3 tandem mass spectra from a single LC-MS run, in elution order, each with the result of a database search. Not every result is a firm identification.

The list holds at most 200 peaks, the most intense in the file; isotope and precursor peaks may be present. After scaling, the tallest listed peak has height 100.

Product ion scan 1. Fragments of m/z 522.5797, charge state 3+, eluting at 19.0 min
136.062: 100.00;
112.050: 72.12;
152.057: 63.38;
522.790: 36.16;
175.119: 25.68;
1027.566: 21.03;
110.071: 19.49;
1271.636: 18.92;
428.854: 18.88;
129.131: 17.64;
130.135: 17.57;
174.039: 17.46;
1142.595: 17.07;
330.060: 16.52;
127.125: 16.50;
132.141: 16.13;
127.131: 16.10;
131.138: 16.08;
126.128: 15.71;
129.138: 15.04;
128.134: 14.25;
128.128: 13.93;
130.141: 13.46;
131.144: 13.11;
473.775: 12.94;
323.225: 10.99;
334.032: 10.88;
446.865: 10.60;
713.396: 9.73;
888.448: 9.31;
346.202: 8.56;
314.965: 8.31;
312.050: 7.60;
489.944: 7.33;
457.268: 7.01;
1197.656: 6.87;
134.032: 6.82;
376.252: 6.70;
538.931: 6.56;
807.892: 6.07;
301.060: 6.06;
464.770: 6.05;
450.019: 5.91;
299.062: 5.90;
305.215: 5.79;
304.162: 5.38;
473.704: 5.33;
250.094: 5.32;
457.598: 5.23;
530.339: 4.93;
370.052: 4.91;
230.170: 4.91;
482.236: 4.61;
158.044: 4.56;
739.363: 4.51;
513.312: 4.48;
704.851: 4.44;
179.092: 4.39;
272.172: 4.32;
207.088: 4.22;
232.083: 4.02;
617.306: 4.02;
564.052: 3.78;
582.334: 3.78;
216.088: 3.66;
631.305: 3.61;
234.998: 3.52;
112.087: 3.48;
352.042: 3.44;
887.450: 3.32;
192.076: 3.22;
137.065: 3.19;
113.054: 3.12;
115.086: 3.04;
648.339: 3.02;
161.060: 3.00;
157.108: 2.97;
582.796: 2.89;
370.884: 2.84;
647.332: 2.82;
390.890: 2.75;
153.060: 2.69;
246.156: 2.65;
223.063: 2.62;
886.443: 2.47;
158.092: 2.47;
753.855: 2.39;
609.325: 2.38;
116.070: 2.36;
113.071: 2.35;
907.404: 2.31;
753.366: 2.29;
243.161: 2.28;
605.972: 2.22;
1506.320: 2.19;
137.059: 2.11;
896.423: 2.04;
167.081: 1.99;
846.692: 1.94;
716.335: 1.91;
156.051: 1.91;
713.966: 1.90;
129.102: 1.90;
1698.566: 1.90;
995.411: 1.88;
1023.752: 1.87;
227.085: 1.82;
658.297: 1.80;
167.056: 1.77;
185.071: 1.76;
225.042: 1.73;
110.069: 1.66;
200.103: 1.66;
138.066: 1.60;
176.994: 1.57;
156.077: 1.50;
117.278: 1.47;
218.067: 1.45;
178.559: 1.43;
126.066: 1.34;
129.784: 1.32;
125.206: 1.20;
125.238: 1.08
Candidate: unidentified

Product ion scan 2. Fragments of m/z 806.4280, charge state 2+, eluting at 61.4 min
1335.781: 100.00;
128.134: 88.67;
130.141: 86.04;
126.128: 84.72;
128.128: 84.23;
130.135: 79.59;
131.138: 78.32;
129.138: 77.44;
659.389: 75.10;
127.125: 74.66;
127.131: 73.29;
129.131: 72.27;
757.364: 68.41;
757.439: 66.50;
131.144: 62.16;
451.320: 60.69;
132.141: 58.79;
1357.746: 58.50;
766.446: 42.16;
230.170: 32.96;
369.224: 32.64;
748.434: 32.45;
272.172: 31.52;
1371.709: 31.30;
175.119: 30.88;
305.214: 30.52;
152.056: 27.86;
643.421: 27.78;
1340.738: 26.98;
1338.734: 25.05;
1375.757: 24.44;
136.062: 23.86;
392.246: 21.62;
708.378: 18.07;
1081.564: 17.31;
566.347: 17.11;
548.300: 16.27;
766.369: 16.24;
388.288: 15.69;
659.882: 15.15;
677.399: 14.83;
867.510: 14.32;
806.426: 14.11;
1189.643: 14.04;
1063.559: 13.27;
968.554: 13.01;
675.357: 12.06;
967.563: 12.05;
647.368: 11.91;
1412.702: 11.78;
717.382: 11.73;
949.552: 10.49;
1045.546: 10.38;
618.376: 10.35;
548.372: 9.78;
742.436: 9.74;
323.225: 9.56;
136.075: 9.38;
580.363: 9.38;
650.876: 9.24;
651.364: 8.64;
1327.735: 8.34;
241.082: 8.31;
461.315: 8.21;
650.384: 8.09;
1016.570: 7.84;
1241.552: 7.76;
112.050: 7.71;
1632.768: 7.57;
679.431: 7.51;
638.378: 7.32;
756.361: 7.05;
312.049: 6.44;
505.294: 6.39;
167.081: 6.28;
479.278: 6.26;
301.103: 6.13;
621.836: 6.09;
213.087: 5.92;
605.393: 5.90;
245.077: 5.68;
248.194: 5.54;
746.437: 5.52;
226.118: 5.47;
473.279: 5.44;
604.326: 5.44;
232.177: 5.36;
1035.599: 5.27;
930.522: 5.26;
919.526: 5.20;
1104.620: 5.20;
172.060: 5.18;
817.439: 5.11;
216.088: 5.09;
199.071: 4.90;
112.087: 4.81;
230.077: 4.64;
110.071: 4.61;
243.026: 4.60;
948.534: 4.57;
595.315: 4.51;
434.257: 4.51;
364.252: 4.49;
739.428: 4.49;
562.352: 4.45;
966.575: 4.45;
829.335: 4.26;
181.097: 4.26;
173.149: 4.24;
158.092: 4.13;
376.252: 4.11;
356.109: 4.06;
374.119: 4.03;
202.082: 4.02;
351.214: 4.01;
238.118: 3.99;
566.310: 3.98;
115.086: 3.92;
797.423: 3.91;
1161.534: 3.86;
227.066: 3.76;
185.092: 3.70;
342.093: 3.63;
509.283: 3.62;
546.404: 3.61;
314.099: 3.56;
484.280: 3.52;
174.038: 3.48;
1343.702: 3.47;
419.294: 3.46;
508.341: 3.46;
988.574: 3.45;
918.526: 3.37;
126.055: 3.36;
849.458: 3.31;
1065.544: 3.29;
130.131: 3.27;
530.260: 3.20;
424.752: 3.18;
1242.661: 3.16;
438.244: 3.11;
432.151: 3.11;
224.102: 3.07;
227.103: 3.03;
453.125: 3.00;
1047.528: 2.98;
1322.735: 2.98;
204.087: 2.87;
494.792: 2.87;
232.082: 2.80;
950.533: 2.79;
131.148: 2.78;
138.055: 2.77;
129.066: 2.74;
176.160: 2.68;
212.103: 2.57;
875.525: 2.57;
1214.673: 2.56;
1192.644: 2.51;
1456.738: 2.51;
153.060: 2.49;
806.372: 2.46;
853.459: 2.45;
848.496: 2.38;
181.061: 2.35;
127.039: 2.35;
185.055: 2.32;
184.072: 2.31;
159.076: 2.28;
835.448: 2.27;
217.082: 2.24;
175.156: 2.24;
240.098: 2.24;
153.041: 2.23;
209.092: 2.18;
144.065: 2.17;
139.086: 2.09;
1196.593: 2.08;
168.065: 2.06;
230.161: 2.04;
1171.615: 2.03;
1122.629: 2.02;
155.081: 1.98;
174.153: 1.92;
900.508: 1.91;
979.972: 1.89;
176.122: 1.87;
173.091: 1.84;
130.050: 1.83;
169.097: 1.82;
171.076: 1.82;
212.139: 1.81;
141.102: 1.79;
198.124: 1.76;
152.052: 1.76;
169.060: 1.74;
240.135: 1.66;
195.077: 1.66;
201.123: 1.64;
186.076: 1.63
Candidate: (+304.21)-SSS(+79.97)VTSIDK(+304.21)
ID confidence: 0.95
Could also be: n/a
Peak assignments: 451.32 (y(1) +K(+304.21)), 566.35 (y(2) +D), 679.43 (y(3) +I), 867.51 (y(5) +TS), 434.26 (y(5)++), 966.58 (y(6) +V), 392.25 (b(1) +(+304.21)-S), 479.28 (b(2) +S), 1161.53 (b(8)), 949.55 (y(6)-NH3), 1035.60 (y(7)-H3PO4), 1122.63 (y(8)-H3PO4), 548.30 (b(3)-H3PO4), 647.37 (b(4)-H3PO4), 835.45 (b(6)-H3PO4), 948.53 (b(7)-H3PO4), 1063.56 (b(8)-H3PO4), 364.25 (a(1)), 757.44 (precursor-H3PO4++), 797.42 (precursor-H2O++), 806.43 (precursor++), 305.21 (intact tag), 126.13 (tag reporter), 127.13 (tag reporter), 127.13 (tag reporter), 128.13 (tag reporter), 128.13 (tag reporter), 129.13 (tag reporter), 129.14 (tag reporter), 130.13 (tag reporter), 130.14 (tag reporter), 130.14 (tag reporter), 131.14 (tag reporter), 131.14 (tag reporter), 131.15 (tag reporter), 132.14 (tag reporter)

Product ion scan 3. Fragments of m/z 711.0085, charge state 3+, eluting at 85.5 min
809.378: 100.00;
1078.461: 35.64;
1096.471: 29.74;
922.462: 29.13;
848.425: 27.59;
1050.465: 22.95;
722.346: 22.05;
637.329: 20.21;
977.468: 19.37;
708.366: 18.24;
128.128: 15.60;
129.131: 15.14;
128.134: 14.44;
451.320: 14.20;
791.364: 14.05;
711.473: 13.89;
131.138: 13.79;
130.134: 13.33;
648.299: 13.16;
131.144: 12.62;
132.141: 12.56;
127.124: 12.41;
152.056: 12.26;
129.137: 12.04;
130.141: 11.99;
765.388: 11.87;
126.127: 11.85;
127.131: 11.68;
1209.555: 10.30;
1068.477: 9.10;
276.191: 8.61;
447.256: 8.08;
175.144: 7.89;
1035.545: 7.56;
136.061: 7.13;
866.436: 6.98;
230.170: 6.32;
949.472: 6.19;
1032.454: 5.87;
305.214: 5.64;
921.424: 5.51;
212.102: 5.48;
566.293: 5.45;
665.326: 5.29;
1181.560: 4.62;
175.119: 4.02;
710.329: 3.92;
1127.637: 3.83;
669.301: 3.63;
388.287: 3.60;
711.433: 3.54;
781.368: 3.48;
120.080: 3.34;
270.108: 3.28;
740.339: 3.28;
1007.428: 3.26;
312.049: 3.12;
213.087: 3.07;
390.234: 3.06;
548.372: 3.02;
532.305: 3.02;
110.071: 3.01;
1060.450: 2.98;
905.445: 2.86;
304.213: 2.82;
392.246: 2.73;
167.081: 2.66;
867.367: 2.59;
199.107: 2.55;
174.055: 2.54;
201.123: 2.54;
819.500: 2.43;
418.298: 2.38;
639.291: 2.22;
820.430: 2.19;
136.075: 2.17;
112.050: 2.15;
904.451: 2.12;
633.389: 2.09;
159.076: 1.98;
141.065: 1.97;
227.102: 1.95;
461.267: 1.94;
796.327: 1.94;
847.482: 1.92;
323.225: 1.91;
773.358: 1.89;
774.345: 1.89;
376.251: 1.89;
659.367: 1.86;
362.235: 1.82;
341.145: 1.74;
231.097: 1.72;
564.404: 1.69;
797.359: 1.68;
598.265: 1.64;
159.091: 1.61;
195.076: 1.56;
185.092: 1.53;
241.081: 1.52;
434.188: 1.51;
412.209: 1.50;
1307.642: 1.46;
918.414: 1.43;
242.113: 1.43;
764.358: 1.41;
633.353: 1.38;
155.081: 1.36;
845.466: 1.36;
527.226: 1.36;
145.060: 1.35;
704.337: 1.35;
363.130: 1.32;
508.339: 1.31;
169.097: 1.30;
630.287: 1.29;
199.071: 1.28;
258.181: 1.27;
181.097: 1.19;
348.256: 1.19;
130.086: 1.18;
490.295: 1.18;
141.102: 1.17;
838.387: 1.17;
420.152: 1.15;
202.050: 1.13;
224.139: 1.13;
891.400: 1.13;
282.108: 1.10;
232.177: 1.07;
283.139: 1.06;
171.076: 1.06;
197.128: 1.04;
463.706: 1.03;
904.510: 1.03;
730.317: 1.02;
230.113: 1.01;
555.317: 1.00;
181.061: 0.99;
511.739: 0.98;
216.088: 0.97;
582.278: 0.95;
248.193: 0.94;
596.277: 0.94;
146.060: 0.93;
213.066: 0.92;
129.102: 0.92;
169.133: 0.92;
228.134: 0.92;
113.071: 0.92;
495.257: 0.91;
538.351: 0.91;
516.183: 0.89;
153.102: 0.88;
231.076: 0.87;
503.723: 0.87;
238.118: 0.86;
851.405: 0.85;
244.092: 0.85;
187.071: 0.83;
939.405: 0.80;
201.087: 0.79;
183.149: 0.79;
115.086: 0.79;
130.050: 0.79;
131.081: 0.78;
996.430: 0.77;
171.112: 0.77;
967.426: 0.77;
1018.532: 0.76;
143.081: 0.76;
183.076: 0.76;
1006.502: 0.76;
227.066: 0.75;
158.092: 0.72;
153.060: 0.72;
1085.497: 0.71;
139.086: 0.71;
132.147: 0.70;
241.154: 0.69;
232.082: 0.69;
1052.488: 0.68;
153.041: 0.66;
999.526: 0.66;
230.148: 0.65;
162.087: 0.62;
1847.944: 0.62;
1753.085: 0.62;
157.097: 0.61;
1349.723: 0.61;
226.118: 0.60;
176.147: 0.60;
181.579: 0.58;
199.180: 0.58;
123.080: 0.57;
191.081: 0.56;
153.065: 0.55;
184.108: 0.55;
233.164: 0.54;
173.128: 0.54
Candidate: unidentified

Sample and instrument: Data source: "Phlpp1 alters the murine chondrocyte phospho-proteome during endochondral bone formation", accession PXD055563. The sample under study is from Mus musculus. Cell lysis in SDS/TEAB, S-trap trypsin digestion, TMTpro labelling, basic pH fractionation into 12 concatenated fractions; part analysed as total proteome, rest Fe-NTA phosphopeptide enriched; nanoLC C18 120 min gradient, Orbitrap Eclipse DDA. Sample conditions: material: chondrocytes; extract: phosphopeptide enriched (Fe-NTA); fraction: 06. Proteins were subjected to digestion with trypsin.